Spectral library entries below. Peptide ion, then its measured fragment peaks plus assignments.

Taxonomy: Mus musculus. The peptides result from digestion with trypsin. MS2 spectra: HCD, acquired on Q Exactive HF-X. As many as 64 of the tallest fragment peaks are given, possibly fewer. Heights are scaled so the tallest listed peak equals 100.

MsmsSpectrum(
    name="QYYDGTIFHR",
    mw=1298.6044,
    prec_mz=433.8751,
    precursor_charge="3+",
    ions=[(136.08, 100.0, "imm Y"), (459.25, 42.1, "y3"), (225.10, 34.8), (175.12, 32.0, "y1"), (147.11, 30.3), (129.10, 29.0), (120.08, 28.6, "imm F"), (247.11, 23.7), (312.18, 18.7, "y2"), (130.09, 17.2), (642.45, 13.6), (572.33, 13.5, "y4"), (324.17, 11.2), (390.26, 9.0), (730.40, 7.0, "y6"), (260.20, 6.8), (208.07, 6.6), (547.34, 6.5), (543.39, 6.3), (246.13, 6.2), (317.22, 5.6), (845.42, 5.6, "y7"), (274.12, 5.6, "b2-18"), (365.70, 5.4, "y6^2+"), (430.30, 5.2), (609.23, 4.8, "b5-18"), (692.27, 4.8), (423.22, 4.7, "y7^2+"), (552.21, 4.3, "b4-18"), (640.38, 4.2), (607.36, 4.0), (391.24, 3.6), (91.05, 3.2), (511.79, 2.8), (710.27, 2.3, "b6-18"), (763.39, 1.9), (98.98, 1.5), (713.37, 1.2, "y6-17"), (876.45, 1.1), (734.31, 1.1), (827.39, 1.0)]
)
Posterior probability: 99%

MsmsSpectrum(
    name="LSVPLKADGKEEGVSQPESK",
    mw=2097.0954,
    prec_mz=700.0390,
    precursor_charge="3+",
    ions=[(899.96, 100.0, "y17^2+"), (460.24, 65.6, "y4"), (600.31, 44.0, "y17^3+"), (672.35, 44.0), (201.12, 41.0, "b2"), (234.14, 35.0, "y2"), (675.33, 34.6, "y6"), (861.40, 32.6), (282.18, 30.7, "b3-18"), (831.42, 29.8, "y8"), (974.49, 27.8), (794.89, 25.3, "y15^2+"), (746.38, 20.0), (960.46, 17.7, "y9"), (173.13, 17.1, "a2"), (955.48, 15.6), (601.27, 15.5), (1089.50, 15.2, "y10"), (183.15, 15.1, "internal-PL-28"), (525.31, 13.8, "internal-PLKAD"), (339.24, 12.7, "internal-PLK"), (993.52, 12.6), (211.14, 12.2, "internal-PL"), (1339.69, 11.8), (244.13, 11.5, "internal-GVS"), (890.96, 11.4, "y17-18^2+"), (860.98, 10.9), (551.80, 9.7), (183.11, 9.6, "b2-18"), (1090.54, 9.2), (1124.59, 8.8), (541.33, 8.8), (226.12, 7.9, "internal-QP"), (1274.62, 7.7, "y12"), (588.30, 7.5, "y5"), (147.11, 7.1, "y1"), (1460.69, 7.0, "y14"), (159.11, 6.4), (175.12, 6.2), (1217.61, 6.1, "y11"), (562.80, 5.9), (1091.09, 5.6), (1042.06, 5.6), (420.24, 5.2), (571.27, 5.1, "y5-17"), (442.23, 5.1, "y4-18"), (443.22, 5.1), (484.76, 5.1), (314.13, 4.5, "internal-PES"), (355.71, 4.4), (394.20, 4.0), (315.17, 3.9, "internal-KAD"), (1461.66, 3.9), (1389.63, 3.6), (1027.48, 3.4), (300.15, 3.2), (1211.61, 2.8), (1102.56, 2.7), (1321.65, 2.6), (1126.57, 2.6), (1129.54, 2.5), (1276.60, 2.0), (1565.77, 2.0), (1227.56, 1.7)]
)
Posterior probability: 99%

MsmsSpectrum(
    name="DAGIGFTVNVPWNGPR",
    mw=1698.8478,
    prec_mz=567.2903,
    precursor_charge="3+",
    ions=[(726.37, 100.0, "y6"), (234.12, 98.0), (288.20, 96.0), (120.08, 89.3, "imm F"), (760.44, 86.9), (873.52, 73.8), (375.20, 69.1, "internal-GIGF"), (647.35, 57.1), (262.12, 49.7), (233.17, 29.9), (129.10, 28.5), (616.32, 27.6), (175.12, 26.8, "y1"), (159.08, 26.0, "a2"), (136.08, 25.7), (534.27, 25.4), (244.09, 23.4, "b3"), (187.07, 23.3, "b2"), (367.08, 16.3), (217.10, 15.8), (363.69, 15.6, "y6^2+"), (1030.57, 15.1), (443.24, 14.4, "y4"), (586.33, 14.3), (939.48, 14.0, "y8"), (580.80, 14.0), (531.27, 13.5), (629.32, 11.9, "y5"), (329.19, 11.9, "y3"), (876.44, 11.8), (339.20, 11.0), (1096.67, 9.9), (316.17, 9.8), (603.29, 9.6), (621.30, 9.2), (837.47, 7.5), (452.29, 7.0), (825.43, 6.9, "y7"), (720.90, 6.9), (805.40, 6.1), (989.52, 5.8), (1231.65, 5.5), (960.47, 5.5), (403.23, 5.5), (1230.66, 5.2), (489.28, 5.1), (412.27, 5.1), (1344.70, 3.1)]
)
Posterior probability: 99%